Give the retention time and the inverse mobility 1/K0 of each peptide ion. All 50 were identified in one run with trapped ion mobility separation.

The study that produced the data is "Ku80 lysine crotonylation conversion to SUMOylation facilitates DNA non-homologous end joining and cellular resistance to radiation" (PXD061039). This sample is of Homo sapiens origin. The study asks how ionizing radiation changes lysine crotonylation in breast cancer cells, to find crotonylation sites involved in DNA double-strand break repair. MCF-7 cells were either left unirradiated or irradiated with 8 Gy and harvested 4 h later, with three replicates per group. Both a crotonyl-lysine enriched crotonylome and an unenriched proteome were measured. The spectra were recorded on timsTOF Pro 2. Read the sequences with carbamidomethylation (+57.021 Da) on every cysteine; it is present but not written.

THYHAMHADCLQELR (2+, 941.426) RT 10.6 min; 1/K0 = 1.142
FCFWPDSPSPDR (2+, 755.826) RT 53.4 min; 1/K0 = 0.995
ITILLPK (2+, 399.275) RT 38.2 min; 1/K0 = 0.778
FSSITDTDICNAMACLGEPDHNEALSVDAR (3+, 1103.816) RT 66.6 min; 1/K0 = 1.094
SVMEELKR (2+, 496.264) RT 9.7 min; 1/K0 = 0.847
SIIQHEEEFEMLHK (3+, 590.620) RT 29.1 min; 1/K0 = 0.858
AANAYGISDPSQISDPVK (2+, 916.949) RT 37.8 min; 1/K0 = 1.136
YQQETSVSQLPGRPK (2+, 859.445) RT 11.9 min; 1/K0 = 1.120
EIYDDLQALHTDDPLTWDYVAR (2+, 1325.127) RT 76.0 min; 1/K0 = 1.355
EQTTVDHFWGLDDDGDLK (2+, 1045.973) RT 50.3 min; 1/K0 = 1.193
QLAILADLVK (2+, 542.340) RT 65.6 min; 1/K0 = 0.877
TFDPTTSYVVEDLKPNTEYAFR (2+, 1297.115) RT 60.8 min; 1/K0 = 1.339
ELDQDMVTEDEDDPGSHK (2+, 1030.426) RT 18.9 min; 1/K0 = 1.163
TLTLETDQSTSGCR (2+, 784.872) RT 15.8 min; 1/K0 = 1.024
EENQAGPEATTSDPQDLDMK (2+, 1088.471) RT 23.3 min; 1/K0 = 1.217
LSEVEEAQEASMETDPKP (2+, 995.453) RT 31.0 min; 1/K0 = 1.150
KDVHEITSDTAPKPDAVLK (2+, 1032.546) RT 17.4 min; 1/K0 = 1.207
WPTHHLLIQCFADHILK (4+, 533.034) RT 54.1 min; 1/K0 = 0.849
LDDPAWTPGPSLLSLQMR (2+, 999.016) RT 76.0 min; 1/K0 = 1.180
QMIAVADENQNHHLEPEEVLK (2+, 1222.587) RT 33.6 min; 1/K0 = 1.350
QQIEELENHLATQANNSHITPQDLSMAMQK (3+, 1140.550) RT 54.3 min; 1/K0 = 1.145
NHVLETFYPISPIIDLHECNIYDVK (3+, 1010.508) RT 73.5 min; 1/K0 = 1.080
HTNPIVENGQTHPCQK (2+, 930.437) RT 5.2 min; 1/K0 = 1.118
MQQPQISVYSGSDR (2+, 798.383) RT 25.5 min; 1/K0 = 1.045
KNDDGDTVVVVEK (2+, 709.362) RT 9.2 min; 1/K0 = 0.992
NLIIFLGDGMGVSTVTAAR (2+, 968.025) RT 78.0 min; 1/K0 = 1.294
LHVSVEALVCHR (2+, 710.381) RT 27.6 min; 1/K0 = 1.028
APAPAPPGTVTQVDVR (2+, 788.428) RT 26.8 min; 1/K0 = 1.059
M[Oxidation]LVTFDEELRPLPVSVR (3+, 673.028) RT 59.9 min; 1/K0 = 0.935
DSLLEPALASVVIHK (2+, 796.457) RT 63.2 min; 1/K0 = 1.134
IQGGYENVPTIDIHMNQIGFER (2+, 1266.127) RT 59.8 min; 1/K0 = 1.315
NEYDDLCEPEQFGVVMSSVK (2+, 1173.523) RT 63.7 min; 1/K0 = 1.250
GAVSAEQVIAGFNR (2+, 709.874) RT 44.6 min; 1/K0 = 0.982
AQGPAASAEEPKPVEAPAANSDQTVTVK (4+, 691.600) RT 22.4 min; 1/K0 = 0.998
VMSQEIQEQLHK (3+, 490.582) RT 16.0 min; 1/K0 = 0.794
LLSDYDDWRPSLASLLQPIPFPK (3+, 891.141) RT 84.6 min; 1/K0 = 0.993
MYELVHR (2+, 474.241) RT 10.9 min; 1/K0 = 0.830
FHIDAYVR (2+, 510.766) RT 23.4 min; 1/K0 = 0.890
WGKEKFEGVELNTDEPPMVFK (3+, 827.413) RT 57.6 min; 1/K0 = 1.006
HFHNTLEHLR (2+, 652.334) RT 5.9 min; 1/K0 = 0.976
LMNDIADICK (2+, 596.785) RT 32.6 min; 1/K0 = 0.909
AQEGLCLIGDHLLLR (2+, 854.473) RT 58.7 min; 1/K0 = 1.174
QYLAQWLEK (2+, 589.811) RT 43.3 min; 1/K0 = 0.922
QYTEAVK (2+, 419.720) RT 0.3 min; 1/K0 = 0.811
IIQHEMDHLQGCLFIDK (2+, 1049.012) RT 38.4 min; 1/K0 = 1.259
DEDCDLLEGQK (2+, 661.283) RT 20.4 min; 1/K0 = 0.946
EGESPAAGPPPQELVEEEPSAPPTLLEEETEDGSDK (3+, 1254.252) RT 62.7 min; 1/K0 = 1.129
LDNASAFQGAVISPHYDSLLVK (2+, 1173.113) RT 58.1 min; 1/K0 = 1.332
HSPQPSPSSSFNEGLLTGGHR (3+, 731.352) RT 23.2 min; 1/K0 = 0.981
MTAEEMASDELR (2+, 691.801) RT 30.8 min; 1/K0 = 0.961